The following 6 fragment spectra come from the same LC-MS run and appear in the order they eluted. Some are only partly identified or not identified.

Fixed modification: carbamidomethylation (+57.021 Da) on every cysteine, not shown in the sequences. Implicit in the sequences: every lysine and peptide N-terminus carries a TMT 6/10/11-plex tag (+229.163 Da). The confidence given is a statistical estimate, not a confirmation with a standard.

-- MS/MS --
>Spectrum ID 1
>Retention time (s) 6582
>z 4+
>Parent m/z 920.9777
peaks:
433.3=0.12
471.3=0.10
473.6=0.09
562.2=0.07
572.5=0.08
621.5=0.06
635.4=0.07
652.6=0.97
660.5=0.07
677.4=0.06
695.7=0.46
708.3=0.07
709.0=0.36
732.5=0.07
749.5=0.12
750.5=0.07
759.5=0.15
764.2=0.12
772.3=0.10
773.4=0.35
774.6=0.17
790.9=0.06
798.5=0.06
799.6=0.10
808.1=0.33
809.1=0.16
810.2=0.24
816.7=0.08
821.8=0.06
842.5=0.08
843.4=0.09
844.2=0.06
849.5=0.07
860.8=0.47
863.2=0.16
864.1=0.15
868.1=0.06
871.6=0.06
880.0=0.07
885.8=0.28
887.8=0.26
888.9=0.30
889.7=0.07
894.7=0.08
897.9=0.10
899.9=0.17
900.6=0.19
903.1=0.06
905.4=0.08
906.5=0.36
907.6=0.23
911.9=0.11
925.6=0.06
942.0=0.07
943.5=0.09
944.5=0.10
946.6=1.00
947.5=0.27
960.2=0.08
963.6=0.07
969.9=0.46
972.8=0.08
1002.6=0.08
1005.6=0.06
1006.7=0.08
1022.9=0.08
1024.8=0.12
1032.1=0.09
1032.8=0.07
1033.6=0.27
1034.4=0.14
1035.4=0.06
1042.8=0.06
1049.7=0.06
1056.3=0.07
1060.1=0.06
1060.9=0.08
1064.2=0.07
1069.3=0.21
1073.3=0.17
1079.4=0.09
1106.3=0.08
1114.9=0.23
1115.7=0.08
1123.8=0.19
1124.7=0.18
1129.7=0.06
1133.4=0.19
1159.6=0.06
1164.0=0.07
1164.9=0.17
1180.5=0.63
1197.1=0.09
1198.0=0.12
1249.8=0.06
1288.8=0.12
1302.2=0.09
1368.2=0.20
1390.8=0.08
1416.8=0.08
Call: NTNTINN(+0.98)GTQQQAQSMTTTIKPGDDWK (about even); or NTNTINNGTQQQAQSMTTTIKPGDDWK isolated at M+1 (less likely); or NTNTINNGTQQQAQ(+0.98)SMTTTIKPGDDWK (less likely); or NTNTIN(+0.98)NGTQQQAQSMTTTIKPGDDWK (less likely)
Observed mass: 3679.882 Da
Annotation under the best match:
* 677.4 = y3
* 849.5 = y5
* 946.6 = y6
* 652.6 = y7++
* 759.5 = y9++
* 810.2 = y10++
* 860.8 = y11++
* 969.9 = y13++
* 1033.6 = y14++
* 1069.3 = y15++
* 1197.1 = y17++
* 773.4 = b5
* 1002.6 = b7
* 1288.8 = b10
* 808.1 = b13++
* 1032.1 = b17++
* 1368.2 = b21++
* 799.6 = b13-H2O++
* 1180.5 = b20-H2O++
* 709.0 = y8++ or b11++
* 1133.4 = y16++ or b19++
* 774.6 = b5 iso1
* 947.5 = y6 iso1

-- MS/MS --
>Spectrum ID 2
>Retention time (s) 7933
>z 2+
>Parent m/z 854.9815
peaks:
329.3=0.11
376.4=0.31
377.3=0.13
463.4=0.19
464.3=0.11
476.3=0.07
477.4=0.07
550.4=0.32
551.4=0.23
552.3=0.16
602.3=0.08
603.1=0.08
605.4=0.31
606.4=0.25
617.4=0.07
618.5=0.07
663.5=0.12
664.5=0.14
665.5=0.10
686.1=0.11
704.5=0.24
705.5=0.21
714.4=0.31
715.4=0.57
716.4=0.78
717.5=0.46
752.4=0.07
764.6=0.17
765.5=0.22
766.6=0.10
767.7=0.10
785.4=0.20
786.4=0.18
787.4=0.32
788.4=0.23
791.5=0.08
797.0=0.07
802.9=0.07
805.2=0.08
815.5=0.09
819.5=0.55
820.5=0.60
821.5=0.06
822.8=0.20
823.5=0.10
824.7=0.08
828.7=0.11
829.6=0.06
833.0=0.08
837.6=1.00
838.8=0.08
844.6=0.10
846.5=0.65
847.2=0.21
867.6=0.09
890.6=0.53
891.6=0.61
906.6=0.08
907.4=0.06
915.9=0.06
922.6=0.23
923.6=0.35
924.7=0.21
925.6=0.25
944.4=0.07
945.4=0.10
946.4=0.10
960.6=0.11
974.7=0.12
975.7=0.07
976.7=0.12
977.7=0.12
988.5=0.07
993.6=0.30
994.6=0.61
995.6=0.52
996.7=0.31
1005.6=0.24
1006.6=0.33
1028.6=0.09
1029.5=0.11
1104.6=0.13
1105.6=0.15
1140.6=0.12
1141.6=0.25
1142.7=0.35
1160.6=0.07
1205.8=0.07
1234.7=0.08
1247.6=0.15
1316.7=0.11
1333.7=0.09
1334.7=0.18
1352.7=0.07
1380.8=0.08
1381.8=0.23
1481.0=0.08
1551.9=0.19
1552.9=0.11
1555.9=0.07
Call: VFEVN(+0.98)ASNLEK (about even); or VFEVNASN(+0.98)LEK (less likely)
The fragments leave the site open.
Observed mass: 1707.948 Da
Annotation under the best match:
* 376.4 = y1
* 618.5 = y3
* 819.5 = y5
* 890.6 = y6
* 1005.6 = y7
* 1104.6 = y8
* 617.4 = y9++
* 1380.8 = y10
* 329.3 = b1
* 476.3 = b2
* 605.4 = b3
* 704.5 = b4
* 977.7 = b7
* 1333.7 = b10
* 988.5 = y7-NH3
* 960.6 = b7-NH3
* 1316.7 = b10-NH3
* 791.5 = a5

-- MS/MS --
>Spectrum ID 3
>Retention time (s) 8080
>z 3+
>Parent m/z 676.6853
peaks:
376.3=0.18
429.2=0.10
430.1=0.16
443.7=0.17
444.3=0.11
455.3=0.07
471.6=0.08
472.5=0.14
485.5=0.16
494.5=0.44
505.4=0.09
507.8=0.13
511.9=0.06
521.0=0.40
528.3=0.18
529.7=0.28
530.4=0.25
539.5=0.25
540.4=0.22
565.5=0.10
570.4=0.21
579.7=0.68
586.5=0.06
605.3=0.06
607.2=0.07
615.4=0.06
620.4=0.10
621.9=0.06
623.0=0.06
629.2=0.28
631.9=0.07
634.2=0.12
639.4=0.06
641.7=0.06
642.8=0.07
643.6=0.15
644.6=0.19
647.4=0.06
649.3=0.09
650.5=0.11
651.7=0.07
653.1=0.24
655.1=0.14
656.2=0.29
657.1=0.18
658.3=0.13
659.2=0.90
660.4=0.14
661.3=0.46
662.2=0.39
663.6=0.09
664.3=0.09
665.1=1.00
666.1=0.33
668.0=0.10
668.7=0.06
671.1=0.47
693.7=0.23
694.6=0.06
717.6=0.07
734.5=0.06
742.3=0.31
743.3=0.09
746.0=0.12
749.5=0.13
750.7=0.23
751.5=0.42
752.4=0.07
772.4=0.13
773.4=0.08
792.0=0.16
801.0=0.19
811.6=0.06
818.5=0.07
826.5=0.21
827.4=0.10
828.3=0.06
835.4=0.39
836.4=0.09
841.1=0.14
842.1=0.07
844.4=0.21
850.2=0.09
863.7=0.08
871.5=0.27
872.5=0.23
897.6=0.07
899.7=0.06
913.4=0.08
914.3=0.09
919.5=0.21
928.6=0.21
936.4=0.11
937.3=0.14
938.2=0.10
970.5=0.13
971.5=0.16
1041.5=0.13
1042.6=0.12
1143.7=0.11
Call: TIFTGHTAVVEDVSWH (almost certain)
PTMs: only the fixed ones
Molecular formula: C90[13C]4H139N22[15N]O27
Calculated monoisotopic mass: 2027.0315 Da
Precursor mass error: +1.3 ppm
Cleavages seen: 10 of 15
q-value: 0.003
Observed mass: 2027.034 Da
Order not fixed by the main ion series: T1-I2, F3-G5, H6-T7, S14-W15
Annotation:
* 429.2 = y3
* 528.3 = y4
* 772.4 = y6
* 871.5 = y7
* 970.5 = y8
* 1041.5 = y9
* 444.3 = b2
* 749.5 = b5
* 494.5 = b7++
* 529.7 = b8++
* 579.7 = b9++
* 629.2 = b10++
* 693.7 = b11++
* 937.3 = b15++
* 521.0 = y9++ or b8-H2O++
* 671.1 = precursor-H2O+++
* 773.4 = y6 iso1

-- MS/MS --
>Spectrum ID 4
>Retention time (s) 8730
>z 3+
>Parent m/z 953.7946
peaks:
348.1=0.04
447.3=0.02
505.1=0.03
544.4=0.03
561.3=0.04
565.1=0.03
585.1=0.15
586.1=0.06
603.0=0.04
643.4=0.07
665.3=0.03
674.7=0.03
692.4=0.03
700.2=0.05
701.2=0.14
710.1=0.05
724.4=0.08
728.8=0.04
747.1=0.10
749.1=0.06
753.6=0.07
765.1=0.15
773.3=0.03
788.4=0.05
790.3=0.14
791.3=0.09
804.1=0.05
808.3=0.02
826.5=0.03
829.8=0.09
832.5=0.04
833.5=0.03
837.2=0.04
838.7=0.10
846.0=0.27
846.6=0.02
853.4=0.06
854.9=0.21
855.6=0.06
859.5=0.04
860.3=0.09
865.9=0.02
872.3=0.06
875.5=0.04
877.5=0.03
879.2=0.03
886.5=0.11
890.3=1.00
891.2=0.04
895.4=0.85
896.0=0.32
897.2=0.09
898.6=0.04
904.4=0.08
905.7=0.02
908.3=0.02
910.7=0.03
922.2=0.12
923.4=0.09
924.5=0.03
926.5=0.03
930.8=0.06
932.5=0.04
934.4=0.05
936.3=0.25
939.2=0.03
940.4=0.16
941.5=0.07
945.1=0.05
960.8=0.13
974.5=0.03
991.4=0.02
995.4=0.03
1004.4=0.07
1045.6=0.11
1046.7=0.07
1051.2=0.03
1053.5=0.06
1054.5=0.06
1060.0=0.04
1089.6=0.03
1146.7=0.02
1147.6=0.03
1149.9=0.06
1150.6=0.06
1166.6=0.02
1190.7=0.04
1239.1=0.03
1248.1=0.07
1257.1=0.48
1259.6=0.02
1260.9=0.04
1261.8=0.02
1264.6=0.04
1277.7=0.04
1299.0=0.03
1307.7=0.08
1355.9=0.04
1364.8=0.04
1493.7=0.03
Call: QTAEESGITNSASSTLLSEYNVTNN (highly likely)
PTMs: only the fixed ones
Molecular formula: C115[13C]4H192N31[15N]O49
Calculated monoisotopic mass: 2858.3620 Da
Precursor mass error: -0.0 ppm
Cleavages seen: 12 of 24
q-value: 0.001
Observed mass: 2858.362 Da
Order not fixed by the main ion series: Q1-E5, T9-T15, T23-N25
Annotation:
* 348.1 = y3
* 447.3 = y4
* 561.3 = y5
* 724.4 = y6
* 853.4 = y7
* 940.4 = y8
* 1053.5 = y9
* 1166.6 = y10
* 788.4 = b5
* 875.5 = b6
* 932.5 = b7
* 1045.6 = b8
* 960.8 = b17++
* 1257.1 = b22++
* 923.4 = y8-NH3
* 838.7 = b15-H2O++
* 895.4 = b16-H2O++
* 904.4 = b16++ or a7
* 924.5 = y8-NH3 iso1
* 941.5 = y8 iso1
* 1046.7 = b8 iso1

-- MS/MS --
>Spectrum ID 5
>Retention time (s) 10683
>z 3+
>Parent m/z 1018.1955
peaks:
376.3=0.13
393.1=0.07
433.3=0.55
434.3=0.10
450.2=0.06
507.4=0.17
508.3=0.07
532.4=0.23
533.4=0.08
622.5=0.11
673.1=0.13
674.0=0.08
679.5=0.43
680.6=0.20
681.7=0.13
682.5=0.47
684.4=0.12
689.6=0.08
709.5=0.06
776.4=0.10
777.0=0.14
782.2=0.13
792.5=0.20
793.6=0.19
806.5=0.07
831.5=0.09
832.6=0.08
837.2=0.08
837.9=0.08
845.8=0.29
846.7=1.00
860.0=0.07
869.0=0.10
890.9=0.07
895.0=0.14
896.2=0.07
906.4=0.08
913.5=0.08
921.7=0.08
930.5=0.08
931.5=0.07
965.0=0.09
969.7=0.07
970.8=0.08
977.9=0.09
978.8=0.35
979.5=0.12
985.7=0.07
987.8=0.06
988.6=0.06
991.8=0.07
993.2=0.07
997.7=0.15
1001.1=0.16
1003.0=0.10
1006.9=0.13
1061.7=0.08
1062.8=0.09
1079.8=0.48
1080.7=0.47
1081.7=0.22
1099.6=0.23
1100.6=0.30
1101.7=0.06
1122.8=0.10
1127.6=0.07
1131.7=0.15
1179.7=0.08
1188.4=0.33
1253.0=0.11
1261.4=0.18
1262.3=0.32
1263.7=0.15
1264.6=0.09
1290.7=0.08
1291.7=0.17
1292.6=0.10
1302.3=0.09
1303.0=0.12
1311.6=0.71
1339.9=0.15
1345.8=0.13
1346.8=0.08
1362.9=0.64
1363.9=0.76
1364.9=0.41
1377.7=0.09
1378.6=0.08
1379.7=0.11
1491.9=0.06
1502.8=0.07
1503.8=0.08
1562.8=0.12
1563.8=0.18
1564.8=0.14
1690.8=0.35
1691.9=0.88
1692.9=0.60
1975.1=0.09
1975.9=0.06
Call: YGGPPPDSVYS(+27.99)GQQPSVGTEIFVGK (more likely than not); or YGGPPPDS(+27.99)VYSGQQPSVGTEIFVGK (less likely)
The fragments leave the site open.
Observed mass: 3051.565 Da
Annotation under the best match:
* 376.3 = y1
* 433.3 = y2
* 532.4 = y3
* 679.5 = y4
* 792.5 = y5
* 921.7 = y6
* 1079.8 = y8
* 1362.9 = y11
* 977.9 = y16++
* 1302.3 = y23++
* 393.1 = b1
* 450.2 = b2
* 507.4 = b3
* 913.5 = b7
* 1099.6 = b9
* 1377.7 = b11
* 1562.8 = b13
* 782.2 = b13++
* 1690.8 = b14
* 845.8 = b14++
* 1261.4 = b22++
* 1345.8 = y11-NH3
* 978.8 = b17-H2O++
* 434.3 = y2 iso1
* 508.3 = b3 iso1
* 533.4 = y3 iso1
* 680.6 = y4 iso1
* 1346.8 = y11-NH3 iso1
* 1378.6 = b11 iso1

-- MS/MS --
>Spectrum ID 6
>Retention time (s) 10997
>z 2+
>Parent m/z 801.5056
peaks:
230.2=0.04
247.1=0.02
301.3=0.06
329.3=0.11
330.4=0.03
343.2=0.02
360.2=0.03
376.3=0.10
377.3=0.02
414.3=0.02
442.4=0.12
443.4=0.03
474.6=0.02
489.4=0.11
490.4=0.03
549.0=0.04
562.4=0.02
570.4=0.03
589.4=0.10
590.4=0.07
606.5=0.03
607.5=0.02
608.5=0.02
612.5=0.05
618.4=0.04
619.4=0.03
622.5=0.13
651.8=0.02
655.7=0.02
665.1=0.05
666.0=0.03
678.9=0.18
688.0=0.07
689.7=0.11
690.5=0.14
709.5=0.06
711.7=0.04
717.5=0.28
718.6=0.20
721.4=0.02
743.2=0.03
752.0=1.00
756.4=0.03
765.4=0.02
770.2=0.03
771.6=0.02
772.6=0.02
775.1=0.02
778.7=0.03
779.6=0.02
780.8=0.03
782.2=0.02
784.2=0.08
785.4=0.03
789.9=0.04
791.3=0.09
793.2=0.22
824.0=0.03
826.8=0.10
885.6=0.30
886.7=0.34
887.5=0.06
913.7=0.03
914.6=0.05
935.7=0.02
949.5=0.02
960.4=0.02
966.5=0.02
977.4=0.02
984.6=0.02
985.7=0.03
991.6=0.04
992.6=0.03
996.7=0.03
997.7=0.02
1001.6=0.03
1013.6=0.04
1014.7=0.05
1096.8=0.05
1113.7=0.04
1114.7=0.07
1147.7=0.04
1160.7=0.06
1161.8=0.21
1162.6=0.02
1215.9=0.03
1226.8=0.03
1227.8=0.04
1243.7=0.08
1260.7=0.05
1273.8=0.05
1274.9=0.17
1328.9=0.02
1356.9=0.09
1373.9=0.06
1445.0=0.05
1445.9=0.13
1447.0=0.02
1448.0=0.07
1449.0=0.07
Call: VIFQPVAELK (almost certain)
PTMs: only the fixed ones
Molecular formula: C71[13C]8H130N14[15N]2O18
Calculated monoisotopic mass: 1600.9958 Da
Precursor mass error: +0.5 ppm
Cleavages seen: 8 of 9
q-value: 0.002
Observed mass: 1600.997 Da
Order not fixed by the main ion series: P5-V6
Annotation:
* 376.3 = y1
* 489.4 = y2
* 618.4 = y3
* 885.6 = y6
* 1013.6 = y7
* 1160.7 = y8
* 1273.8 = y9
* 329.3 = b1
* 442.4 = b2
* 589.4 = b3
* 717.5 = b4
* 913.7 = b6
* 984.6 = b7
* 1113.7 = b8
* 1226.8 = b9
* 771.6 = y5-NH3
* 996.7 = y7-NH3
* 301.3 = a1
* 414.3 = a2
* 689.7 = y4 or a4
* 377.3 = y1 iso1
* 490.4 = y2 iso1
* 997.7 = y7-NH3 iso1

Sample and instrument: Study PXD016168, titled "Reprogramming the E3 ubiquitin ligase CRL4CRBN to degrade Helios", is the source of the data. Organism(s): Homo sapiens. Sample conditions: run type: fraction series; strain: Jurkat; material: cells; health: T-cell acute lymphoblastic leukemia cell line; time: 4 hours; tmt channels: vehicle (DMSO) x3, ALV1 1 µM, ALV2 1 µM; fraction: 13. Peptides were produced with trypsin as the protease. The instrument in this experiment was Orbitrap Fusion Lumos; ions were fragmented by CID. Fragment m/z values are accurate only to about 0.5.